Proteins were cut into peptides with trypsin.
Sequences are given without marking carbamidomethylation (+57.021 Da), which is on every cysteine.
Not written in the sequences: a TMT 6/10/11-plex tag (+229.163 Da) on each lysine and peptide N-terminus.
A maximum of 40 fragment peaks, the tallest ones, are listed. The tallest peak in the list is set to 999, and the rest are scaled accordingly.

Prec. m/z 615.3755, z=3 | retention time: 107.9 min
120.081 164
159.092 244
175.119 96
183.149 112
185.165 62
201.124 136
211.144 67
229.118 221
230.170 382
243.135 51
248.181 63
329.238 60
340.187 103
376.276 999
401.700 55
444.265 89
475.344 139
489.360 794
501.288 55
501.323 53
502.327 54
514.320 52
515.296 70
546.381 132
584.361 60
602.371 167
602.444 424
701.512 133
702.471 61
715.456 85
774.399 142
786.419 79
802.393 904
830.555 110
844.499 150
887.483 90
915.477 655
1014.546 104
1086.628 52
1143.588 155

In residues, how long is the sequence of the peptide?
12 residues.

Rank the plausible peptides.
VDGDWLVEVLIK (prob. 90%)

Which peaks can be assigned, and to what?
m/z 376.276: y1 +K
m/z 489.360: y2 +I
m/z 602.444: y3 +L
m/z 701.512: y4 +V
m/z 830.555: y5 +E
m/z 329.238: b1 +V
m/z 444.265: b2 +D
m/z 501.288: b3 +G
m/z 802.393: b5 +DW
m/z 915.477: b6 +L
m/z 1014.546: b7 +V
m/z 1143.588: b8 +E
m/z 774.399: a5
m/z 887.483: a6
m/z 201.124: int VE-CO
m/z 229.118: int VE
m/z 159.092: W immonium
m/z 230.170: cleaved tag

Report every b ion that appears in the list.
b1, b2, b3, b5, b6, b7 and b8.

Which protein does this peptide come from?
histidine kinase (Synpcc7942_2282, Q31KV7), residues 513 to 524 (shared; other genes: 1).

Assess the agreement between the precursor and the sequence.
The calculated m/z comes out at 615.3693, for an error of +10.1 ppm.